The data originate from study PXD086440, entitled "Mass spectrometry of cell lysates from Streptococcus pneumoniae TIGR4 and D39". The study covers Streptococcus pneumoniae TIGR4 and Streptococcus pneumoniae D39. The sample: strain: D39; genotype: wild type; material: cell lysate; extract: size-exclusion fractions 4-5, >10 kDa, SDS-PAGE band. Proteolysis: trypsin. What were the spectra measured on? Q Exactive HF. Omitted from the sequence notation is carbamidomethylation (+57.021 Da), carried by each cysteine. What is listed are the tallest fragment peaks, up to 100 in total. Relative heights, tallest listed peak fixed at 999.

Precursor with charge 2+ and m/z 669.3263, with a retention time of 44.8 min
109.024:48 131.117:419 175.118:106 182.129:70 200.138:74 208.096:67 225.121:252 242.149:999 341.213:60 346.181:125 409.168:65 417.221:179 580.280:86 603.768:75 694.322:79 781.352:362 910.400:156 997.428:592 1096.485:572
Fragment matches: {"y1": 175.118, "y3": 346.181, "y4": 417.221, "y5": 580.280, "y6": 694.322, "y7": 781.352, "y8": 910.400, "y9": 997.428, "y10": 1096.485, "b2": 242.149, "b3": 341.213, "y11-H2O++": 603.768, "b2-NH3": 225.121}
Peptide call: IQVSESNYAGNR
How sure: confident, 99%
Modifications: none | Formula: C55H88N18O21 | Backbone bonds with an ion: 9 of 11 | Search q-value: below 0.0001 | Protein's organism: Streptococcus pneumoniae | Measured neutral mass: 1336.638 Da | Stretches of unproven order: I1-Q2, G10-N11